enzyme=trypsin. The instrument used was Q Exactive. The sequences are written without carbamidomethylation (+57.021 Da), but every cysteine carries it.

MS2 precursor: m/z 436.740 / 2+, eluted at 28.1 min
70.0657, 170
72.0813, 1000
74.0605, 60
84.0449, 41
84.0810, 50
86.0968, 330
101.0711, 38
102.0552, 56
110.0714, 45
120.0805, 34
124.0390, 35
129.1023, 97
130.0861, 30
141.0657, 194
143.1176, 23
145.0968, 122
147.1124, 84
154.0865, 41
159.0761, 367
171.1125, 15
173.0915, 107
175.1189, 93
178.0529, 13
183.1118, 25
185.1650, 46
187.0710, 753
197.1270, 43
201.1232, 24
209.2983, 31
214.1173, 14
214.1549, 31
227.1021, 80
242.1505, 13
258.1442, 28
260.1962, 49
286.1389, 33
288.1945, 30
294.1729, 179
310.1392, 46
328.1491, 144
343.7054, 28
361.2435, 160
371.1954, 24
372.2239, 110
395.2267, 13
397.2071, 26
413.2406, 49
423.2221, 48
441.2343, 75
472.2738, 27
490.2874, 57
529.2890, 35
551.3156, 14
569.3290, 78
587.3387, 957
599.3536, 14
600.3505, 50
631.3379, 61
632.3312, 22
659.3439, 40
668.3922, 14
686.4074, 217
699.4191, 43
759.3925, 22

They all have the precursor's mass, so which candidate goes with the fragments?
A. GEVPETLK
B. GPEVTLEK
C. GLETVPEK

A.

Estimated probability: 99%
Peak labels: 147.1124: y1, 260.1962: y2, 361.2435: y3, 490.2874: y4, 587.3387: y5, 294.1729: y5^2, 686.4074: y6, 343.7054: y6^2, 187.0710: b2, 286.1389: b3, 129.1023: y1-H2O, 130.0861: y1-NH3, 472.2738: y4-H2O, 569.3290: y5-H2O, 668.3922: y6-H2O, 159.0761: a2, 258.1442: a3, 197.1270: internal-VP, 227.1021: internal-PE, 310.1392: internal-PET-H2O, 328.1491: internal-PET, 441.2343: internal-PETL, 70.0657: imm P, 72.0813: imm V, 74.0605: imm T, 84.0449: imm E-H2O, 84.0810: imm K-NH3, 86.0968: imm L/I, 102.0552: imm E